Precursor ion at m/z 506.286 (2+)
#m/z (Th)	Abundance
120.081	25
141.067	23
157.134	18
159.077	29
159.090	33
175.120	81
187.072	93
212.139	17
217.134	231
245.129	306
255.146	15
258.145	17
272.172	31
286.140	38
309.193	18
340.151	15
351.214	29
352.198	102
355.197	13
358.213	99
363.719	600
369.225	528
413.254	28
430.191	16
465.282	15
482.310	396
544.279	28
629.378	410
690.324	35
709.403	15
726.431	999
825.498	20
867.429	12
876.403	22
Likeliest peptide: ADVPFLPPR, 0.99
PTMs: none | Molecular formula: C48H74N12O12 | Share of listed intensity explained: 94% | Cleavages seen: 7 of 8
Fragment ions: 120.081: immonium F; 159.077: a2; 175.120: y1; 187.072: b2; 217.134: int(PF-CO); 245.129: int(PF); 255.146: y2-NH3; 258.145: a3; 272.172: y2; 286.140: b3; 351.214: y3-H2O; 352.198: y3-NH3; 358.213: int(PFL); 363.719: y6++; 369.225: y3; 413.254: y7++; 465.282: y4-NH3; 482.310: y4; 629.378: y5; 709.403: y6-NH3; 726.431: y6; 825.498: y7

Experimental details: Species of origin: Homo sapiens. The data were collected using HCD fragmentation.